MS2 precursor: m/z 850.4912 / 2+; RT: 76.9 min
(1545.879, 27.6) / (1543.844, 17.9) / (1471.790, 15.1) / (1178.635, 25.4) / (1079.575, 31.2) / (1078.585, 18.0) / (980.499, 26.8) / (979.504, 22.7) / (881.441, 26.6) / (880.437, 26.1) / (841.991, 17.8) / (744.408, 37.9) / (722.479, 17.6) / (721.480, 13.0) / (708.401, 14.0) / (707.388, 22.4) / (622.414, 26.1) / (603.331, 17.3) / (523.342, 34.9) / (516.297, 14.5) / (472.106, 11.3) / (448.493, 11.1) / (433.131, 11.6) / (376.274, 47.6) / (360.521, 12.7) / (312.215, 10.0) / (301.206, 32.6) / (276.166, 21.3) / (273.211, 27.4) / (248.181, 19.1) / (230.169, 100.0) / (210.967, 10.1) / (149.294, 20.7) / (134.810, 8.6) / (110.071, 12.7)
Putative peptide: [+229.1629]-ATNSSW[+3.9949]VVVFK[+229.1629], 0.90
PTMs: a TMT 6/10/11-plex tag on the N-terminus, oxidation to kynurenine on W6 and a TMT 6/10/11-plex tag on K11
Precursor error: -1.9 ppm
Matched intensity: 52%
Backbone bonds with an ion: 8 of 10
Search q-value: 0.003
Residues whose order the peaks leave open: T2-N3, S5-W6
Fragment ions:
m/z 230.169: tag ion
m/z 376.274: y1+
m/z 523.342: y2+
m/z 301.206: b1+
m/z 273.211: a1+
m/z 881.441: b6+ 13C
m/z 622.414: y3+
m/z 880.437: b6+
m/z 979.504: b7+
m/z 1078.585: b8+
m/z 841.991: parent-NH3++
m/z 603.331: b4+
m/z 516.297: b3+
m/z 721.480: y4+

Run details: Species in the dataset: Homo sapiens and Mus musculus. Sample conditions: method: TMT isobaric labelling, high pH reversed-phase fractionation, nanoLC-MS/MS DDA; fraction: fraction 7. Digestion protease: trypsin. Fragmentation was carried out by HCD.